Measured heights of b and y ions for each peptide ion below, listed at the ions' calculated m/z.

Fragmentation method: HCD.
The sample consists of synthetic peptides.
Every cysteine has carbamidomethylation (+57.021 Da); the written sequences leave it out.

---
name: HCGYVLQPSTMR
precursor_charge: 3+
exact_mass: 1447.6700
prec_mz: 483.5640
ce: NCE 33
peaks:
- [175.119, 100, "y1"]
- [591.292, 83, "y5"]
- [617.250, 41, "b5"]
- [518.182, 27, "b4"]
- [298.097, 15, "b2"]
- [730.334, 13, "b6"]
- [719.350, 9, "y6"]
- [478.226, 6, "b8^2+"]
- [1042.477, 6, "b9"]
- [355.118, 5, "b3"]
- [296.150, 4, "y5^2+"]

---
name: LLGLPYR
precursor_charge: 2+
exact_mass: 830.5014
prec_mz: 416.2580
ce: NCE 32
peaks:
- [605.341, 100, "y5"]
- [435.235, 31, "y3"]
- [227.175, 20, "b2"]
- [718.425, 19, "y6"]
- [175.119, 15, "y1"]
- [284.197, 14, "b3"]
- [548.319, 4, "y4"]
- [274.663, 1, "y4^2+"]
- [338.182, 1, "y2"]
- [397.281, 1, "b4"]

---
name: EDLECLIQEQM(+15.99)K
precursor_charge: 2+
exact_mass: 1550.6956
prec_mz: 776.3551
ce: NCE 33
peaks:
- [245.077, 100, "b2"]
- [792.392, 67, "y6"]
- [679.308, 66, "y5"]
- [294.148, 49, "y2"]
- [905.476, 46, "y7"]
- [551.249, 39, "y4"]
- [358.161, 36, "b3"]
- [147.113, 35, "y1"]
- [422.207, 23, "y3"]
- [487.203, 12, "b4"]

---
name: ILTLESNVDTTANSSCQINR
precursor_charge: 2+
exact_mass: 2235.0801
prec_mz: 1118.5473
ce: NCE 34
peaks:
- [1366.602, 100, "y12"]
- [1251.575, 55, "y11"]
- [1666.745, 46, "y15"]
- [1049.479, 40, "y9"]
- [1150.527, 38, "y10"]
- [328.223, 36, "b3"]
- [227.175, 36, "b2"]
- [978.442, 35, "y8"]
- [864.399, 26, "y7"]
- [1465.670, 26, "y13"]
- [1579.713, 20, "y14"]
- [777.367, 18, "y6"]
- [289.162, 17, "y2"]
- [1795.787, 17, "y16"]
- [175.119, 15, "y1"]
- [690.335, 10, "y5"]
- [402.246, 8, "y3"]
- [530.305, 6, "y4"]
- [1908.872, 5, "y17"]
- [870.493, 4, "b8"]
- [441.307, 3, "b4"]
- [771.425, 3, "b7"]
- [570.350, 3, "b5"]